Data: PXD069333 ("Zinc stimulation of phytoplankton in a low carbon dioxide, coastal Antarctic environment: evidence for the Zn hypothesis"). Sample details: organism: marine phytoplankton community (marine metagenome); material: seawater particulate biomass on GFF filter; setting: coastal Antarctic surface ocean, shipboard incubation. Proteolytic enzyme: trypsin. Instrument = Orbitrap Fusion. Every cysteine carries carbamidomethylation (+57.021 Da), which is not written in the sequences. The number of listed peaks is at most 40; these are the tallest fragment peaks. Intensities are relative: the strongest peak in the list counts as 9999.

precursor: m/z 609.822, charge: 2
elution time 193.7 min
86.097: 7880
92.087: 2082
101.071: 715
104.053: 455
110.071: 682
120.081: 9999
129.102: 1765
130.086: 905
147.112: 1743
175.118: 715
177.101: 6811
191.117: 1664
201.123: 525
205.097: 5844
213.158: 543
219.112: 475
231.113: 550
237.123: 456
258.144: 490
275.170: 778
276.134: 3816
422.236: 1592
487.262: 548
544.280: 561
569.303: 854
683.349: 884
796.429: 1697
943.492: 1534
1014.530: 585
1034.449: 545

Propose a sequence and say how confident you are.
{"GFAFINFFQK": "99%"}

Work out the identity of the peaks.
immonium F 120.081
immonium L/I 86.097
a2 177.101
b2 205.097
b3 276.134
y1-H2O 129.102
y1 147.112
y6 796.429
int(FA-CO) 191.117
y3 422.236
y7 943.492
y1-NH3 130.086
y5 683.349
y4 569.303
y2 275.170
immonium Q 101.071
y8 1014.530
y2-NH3 258.144
int(FA) 219.112

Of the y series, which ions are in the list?
y1, y2, y3, y4, y5, y6, y7 and y8.

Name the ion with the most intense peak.
The ion at m/z 120.081 is immonium F, corresponding to the immonium ion of phenylalanine.

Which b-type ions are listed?
b2 and b3.